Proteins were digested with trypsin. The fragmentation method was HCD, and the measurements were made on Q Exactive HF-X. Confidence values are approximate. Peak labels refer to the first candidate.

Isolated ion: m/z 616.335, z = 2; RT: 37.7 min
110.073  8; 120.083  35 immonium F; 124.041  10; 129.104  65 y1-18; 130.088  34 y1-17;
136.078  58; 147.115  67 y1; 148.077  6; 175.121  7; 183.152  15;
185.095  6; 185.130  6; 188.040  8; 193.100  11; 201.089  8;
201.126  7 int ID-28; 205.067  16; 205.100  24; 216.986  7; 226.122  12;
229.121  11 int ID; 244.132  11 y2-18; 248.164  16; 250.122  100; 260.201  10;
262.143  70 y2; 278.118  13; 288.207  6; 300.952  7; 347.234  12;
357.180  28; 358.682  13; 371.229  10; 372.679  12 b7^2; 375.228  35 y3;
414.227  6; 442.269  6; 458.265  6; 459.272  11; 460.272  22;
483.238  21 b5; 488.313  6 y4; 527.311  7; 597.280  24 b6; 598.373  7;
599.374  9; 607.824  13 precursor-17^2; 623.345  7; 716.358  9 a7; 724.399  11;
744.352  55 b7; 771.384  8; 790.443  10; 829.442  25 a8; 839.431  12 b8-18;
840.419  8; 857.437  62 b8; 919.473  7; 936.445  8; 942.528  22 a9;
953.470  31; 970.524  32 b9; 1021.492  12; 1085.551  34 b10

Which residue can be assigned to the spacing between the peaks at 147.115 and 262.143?
A difference of 115.028 is observed; it matches aspartate (D), residue mass 115.027.

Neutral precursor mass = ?
Multiplying (m/z − 1.00728) by 2 gives a neutral mass of 1230.655 Da.

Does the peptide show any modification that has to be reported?
The answer is no.

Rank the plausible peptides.
RGPGDNFIIDK [99%]

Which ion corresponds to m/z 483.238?
The ion b5 gives the peak at m/z 483.238; it corresponds to the first 5 residues (RGPGD), charge 1+.

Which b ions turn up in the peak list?
b5, b6, b7, b8, b9 and b10.

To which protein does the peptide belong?
GTPase Era (era, A0AAW8RC94, Carnobacterium divergens), residues 99 to 109.